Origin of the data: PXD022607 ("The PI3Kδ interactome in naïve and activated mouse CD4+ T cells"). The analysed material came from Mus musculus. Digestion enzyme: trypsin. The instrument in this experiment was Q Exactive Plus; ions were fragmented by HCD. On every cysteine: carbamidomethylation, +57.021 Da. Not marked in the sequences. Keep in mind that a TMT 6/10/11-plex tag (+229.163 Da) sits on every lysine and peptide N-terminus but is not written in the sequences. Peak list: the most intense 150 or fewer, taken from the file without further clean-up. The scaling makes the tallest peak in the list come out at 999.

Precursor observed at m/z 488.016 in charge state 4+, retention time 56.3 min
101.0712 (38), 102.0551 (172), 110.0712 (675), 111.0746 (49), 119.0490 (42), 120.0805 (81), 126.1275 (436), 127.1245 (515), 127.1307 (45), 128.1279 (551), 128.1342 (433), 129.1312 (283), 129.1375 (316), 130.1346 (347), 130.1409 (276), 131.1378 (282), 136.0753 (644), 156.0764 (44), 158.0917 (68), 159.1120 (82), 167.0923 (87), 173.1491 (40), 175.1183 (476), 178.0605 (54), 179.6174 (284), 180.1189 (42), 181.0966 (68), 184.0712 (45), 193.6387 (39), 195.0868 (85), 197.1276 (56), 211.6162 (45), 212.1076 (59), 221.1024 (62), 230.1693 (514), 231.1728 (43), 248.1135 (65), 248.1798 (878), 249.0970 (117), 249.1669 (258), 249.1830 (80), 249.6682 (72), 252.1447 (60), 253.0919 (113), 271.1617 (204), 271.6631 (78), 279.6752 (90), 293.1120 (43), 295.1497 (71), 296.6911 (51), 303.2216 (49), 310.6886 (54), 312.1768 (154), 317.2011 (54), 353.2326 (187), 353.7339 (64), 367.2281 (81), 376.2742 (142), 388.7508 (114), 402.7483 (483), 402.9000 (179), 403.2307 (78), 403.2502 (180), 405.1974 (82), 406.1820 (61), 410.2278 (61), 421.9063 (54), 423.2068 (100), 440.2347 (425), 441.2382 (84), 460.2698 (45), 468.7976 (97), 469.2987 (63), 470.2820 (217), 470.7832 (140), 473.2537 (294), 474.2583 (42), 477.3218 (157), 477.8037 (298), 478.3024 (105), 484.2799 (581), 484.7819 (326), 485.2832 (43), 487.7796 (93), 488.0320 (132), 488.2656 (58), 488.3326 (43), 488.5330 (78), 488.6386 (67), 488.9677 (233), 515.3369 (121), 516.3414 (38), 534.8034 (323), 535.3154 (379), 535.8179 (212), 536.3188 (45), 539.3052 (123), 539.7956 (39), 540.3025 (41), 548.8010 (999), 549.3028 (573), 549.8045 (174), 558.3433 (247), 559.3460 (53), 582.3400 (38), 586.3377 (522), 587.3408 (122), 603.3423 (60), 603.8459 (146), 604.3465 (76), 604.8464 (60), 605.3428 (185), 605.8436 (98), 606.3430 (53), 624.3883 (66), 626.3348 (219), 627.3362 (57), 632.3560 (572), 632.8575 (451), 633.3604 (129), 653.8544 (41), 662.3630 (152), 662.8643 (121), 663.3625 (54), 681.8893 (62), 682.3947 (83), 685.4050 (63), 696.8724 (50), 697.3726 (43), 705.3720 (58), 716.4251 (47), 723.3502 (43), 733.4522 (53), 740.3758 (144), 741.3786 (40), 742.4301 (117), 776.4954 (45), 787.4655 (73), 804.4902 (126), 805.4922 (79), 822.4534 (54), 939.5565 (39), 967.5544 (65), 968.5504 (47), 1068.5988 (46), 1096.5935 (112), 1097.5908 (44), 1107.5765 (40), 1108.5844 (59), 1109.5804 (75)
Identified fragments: y1 (175.1183), y2 (312.1768), y3 (440.2347), y4 (539.3052), y5 (626.3348), y6 (740.3758), b1++ (193.6387), b3++ (310.6886), b4 (733.4522), b4++ (367.2281), b5 (804.4902), b5++ (402.7483), b6 (967.5544), b6++ (484.2799), b7 (1096.5935), b7++ (548.8010), b8++ (605.3428), b9++ (662.3630), y1-NH3 (158.0917), y2-NH3 (295.1497), y3-NH3 (423.2068), y3-NH3++ (212.1076), y6-NH3 (723.3502), b3-NH3 (603.3423), b4-NH3 (716.4251), b5-NH3 (787.4655), b7-H2O++ (539.7956), b9-NH3++ (653.8544), b10-H2O++ (696.8724), a5 (776.4954), a6 (939.5565), a7 (1068.5988), internal YE (293.1120), immonium Q (101.0712), immonium E (102.0551), immonium H (110.0712), immonium Y (136.0753), intact tag (230.1693), reporter ion (126.1275), reporter ion (127.1245), reporter ion (127.1307), reporter ion (128.1279), reporter ion (128.1342), reporter ion (129.1312), reporter ion (129.1375), reporter ion (130.1346), reporter ion (130.1409), reporter ion (131.1378), immonium H 13C (111.0746), intact tag 13C (231.1728), b5++ 13C (403.2502), y3 13C (441.2382), b6++ 13C (484.7819), b6++ 13C2 (485.2832), b7-H2O++ 13C (540.3025), b7++ 13C (549.3028), b7++ 13C2 (549.8045), b8++ 13C (605.8436), b8++ 13C2 (606.3430), y5 13C (627.3362), b9++ 13C (662.8643), b9++ 13C2 (663.3625), b10-H2O++ 13C (697.3726), y6 13C (741.3786), b5 13C (805.4922), b6 13C (968.5504), b7 13C (1097.5908)
Assignment: RAYIAYELNSVQHR (confidence 99%)
Modified residues: only the fixed ones
Calculated mass: 1948.0482 Da
Matched intensity: 55%
Cleavages seen: 12 of 13
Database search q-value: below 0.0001
Residues the ladder does not order: A2-Y3